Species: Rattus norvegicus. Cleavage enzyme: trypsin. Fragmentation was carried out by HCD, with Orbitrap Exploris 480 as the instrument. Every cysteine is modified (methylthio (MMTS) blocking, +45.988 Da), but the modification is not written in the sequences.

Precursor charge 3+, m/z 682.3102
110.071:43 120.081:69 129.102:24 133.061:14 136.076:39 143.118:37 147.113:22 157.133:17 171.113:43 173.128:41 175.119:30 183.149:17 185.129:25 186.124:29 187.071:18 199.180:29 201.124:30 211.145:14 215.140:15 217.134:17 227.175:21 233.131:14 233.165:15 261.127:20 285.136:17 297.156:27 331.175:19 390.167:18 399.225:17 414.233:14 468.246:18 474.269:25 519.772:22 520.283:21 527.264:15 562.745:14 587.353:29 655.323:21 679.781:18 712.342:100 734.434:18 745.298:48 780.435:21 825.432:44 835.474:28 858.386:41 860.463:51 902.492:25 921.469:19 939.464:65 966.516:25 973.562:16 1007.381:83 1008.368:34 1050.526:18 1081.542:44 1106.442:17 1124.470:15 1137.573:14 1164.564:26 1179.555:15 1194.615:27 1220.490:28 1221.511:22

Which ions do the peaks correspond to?
712.342 b(6), 1007.381 y(8), 120.081 F immonium, 939.464 b(8), 745.298 y(6), 825.432 b(7), 110.071 H immonium, 858.386 y(7), 136.076 Y immonium, 201.124 y(2)-NH3, 1220.490 y(10), 129.102 y(1)-H2O, 519.772 b(9)^2, 147.113 y(1), 655.323 b(5), 921.469 b(8)-H2O, 468.246 y(4), 1106.442 y(9), 285.136 b(2), 527.264 b(4)

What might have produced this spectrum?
{"HFIEQGINVCLCQSYAK": "very high, 99%"}
Likely interfering peptide: VALDMTTLTIMR [z=2] - 171.113 b(2), 175.119 y(1), 399.225 b(4), 835.474 y(7), 966.516 y(8), 1081.542 y(9), 1194.615 y(10)